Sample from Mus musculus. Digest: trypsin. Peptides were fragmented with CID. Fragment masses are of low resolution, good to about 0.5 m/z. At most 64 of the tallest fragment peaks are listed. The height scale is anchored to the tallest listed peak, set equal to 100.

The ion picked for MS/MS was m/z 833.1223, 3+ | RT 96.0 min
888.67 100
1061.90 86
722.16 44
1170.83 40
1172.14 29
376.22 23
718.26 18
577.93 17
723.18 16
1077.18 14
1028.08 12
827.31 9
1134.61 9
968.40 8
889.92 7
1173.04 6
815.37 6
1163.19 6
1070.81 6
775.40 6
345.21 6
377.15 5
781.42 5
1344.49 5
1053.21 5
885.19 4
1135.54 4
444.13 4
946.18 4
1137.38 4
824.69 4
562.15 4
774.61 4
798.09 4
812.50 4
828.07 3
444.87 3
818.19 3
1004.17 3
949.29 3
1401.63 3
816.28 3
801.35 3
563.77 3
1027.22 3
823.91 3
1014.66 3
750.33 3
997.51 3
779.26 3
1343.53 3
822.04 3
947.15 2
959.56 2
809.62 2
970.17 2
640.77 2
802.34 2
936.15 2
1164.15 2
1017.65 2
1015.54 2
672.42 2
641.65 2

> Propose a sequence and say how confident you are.
[TMT6plex]-DVYDYLRPIALNLC[Carbamidomethyl]ADK[TMT6plex], 99%

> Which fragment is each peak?
345.21 = b1, 376.22 = y1, 377.15 = y1 M+1, 444.13 = b2, 562.15 = y3, 577.93 = b7^2, 672.42 = y10^2, 718.26 = b10^2, 722.16 = y4 or b4, 750.33 = y11^2, 827.31 = p-H2O^3, 885.19 = b5, 888.67 = y13^2 or b13^2, 946.18 = y14^2, 949.29 = y6, 968.40 = b14^2, 1004.17 = b15^2, 1061.90 = b16^2, 1077.18 = y16^2, 1343.53 = y10